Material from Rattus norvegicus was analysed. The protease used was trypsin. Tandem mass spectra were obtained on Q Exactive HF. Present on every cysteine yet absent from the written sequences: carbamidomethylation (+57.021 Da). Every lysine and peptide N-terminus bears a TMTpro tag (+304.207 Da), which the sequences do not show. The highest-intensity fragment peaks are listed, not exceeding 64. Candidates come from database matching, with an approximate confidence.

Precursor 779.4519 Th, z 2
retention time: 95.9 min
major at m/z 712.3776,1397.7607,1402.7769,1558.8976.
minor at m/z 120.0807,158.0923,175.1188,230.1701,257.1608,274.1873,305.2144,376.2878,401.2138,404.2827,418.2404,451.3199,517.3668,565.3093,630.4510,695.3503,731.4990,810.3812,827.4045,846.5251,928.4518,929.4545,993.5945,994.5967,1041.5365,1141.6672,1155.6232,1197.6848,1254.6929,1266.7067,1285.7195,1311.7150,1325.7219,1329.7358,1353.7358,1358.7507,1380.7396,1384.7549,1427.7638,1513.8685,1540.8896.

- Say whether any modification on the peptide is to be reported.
  Modifications to report: none.

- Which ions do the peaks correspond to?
  120.0807: immonium F
158.0923: y1-NH3
175.1188: y1
257.1608: y2-NH3
274.1873: y2
305.2144: tag ion
376.2878: a1
401.2138: y4-NH3
404.2827: b1
418.2404: y4
517.3668: b2
565.3093: y5
630.4510: b3
695.3503: y6-NH3
712.3776: y6
731.4990: b4
810.3812: y7-NH3
827.4045: y7
846.5251: b5
928.4518: y8
993.5945: b6
994.5967: b6 iso1
1041.5365: y9
1197.6848: b8
1266.7067: b9-H2O

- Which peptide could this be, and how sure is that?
  1. VLITDFFGSVR | almost certain, 99%

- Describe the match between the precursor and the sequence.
  The deviation from the calculated m/z of 779.4516 is +0.3 ppm.

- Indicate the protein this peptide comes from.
  GPI-anchor transamidase (Pigk, A6HWM4), residues 298 to 308 (not unique: other genes encoding it, 1).